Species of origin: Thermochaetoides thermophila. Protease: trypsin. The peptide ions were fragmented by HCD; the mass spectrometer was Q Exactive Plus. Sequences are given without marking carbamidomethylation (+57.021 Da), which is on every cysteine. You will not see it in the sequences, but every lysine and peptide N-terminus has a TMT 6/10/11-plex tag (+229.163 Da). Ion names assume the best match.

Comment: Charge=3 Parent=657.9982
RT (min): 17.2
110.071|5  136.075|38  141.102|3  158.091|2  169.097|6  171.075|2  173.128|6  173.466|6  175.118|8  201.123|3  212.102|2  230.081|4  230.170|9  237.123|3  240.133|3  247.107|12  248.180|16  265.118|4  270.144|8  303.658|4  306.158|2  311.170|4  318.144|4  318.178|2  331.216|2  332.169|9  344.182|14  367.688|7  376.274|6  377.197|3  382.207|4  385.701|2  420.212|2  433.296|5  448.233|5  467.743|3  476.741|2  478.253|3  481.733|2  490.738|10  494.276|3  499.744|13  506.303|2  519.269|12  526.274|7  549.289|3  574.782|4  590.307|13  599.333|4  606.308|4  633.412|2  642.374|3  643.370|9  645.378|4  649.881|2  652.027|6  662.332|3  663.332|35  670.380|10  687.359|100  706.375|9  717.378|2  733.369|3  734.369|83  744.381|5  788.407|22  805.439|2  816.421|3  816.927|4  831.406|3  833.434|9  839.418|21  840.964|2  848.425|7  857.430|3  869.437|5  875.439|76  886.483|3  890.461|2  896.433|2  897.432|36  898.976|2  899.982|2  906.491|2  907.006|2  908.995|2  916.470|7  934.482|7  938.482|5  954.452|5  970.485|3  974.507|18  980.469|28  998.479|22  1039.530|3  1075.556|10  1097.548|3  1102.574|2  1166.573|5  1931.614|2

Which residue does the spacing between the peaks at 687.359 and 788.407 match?
With a residue mass of 101.048, threonine (T) matches the gap of 101.048.

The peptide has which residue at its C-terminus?
R, arginine.

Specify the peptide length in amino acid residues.
Length: 18 residues.

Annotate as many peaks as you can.
175.118 is y1 +R | 306.158 is y2 +M | 377.197 is y3 +A | 448.233 is y4 +A | 519.269 is y5 +A | 590.307 is y6 +A | 687.359 is y7 +P | 344.182 is y7^2+ | 788.407 is y8 +T | 875.439 is y9 +S | 974.507 is y10 +V | 1075.556 is y11 +T | 331.216 is b1 +T | 478.253 is b2 +M[Oxidation] | 549.289 is b3 +A | 606.308 is b4 +G | 663.332 is b5 +G | 734.369 is b6 +A | 897.432 is b7 +Y | 998.479 is b8 +T | 1097.548 is b9 +V | 158.091 is y1-17 | 385.701 is y8-18^2+ | 857.430 is y9-18 | 599.333 is b5-64 | 833.434 is b7-64 | 934.482 is b8-64 | 980.469 is b8-18 | 1166.573 is b10-18 | 706.375 is a6 | 869.437 is a7 | 970.485 is a8 | 141.102 is int(PA-28) | 169.097 is int(PA) | 173.128 is int(TV-28) | 201.123 is int(TV) | 237.123 is int(YT-28) | 240.133 is int(PAA) | 247.107 is int(YT-18) | 265.118 is int(YT) | 270.144 is int(TPA) | 311.170 is int(PAAA) | 382.207 is int(PAAAA) | 136.075 is Y immonium | 230.170 is whole tag

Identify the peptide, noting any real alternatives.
{"TM[Oxidation]AGGAYTVSTPAAAAMR": "99%"}

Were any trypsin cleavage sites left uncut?
Zero.

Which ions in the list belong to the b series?
b1, b2, b3, b4, b5, b6, b7, b8 and b9.

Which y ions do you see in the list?
y1, y2, y3, y4, y5, y6, y7, y8, y9, y10 and y11.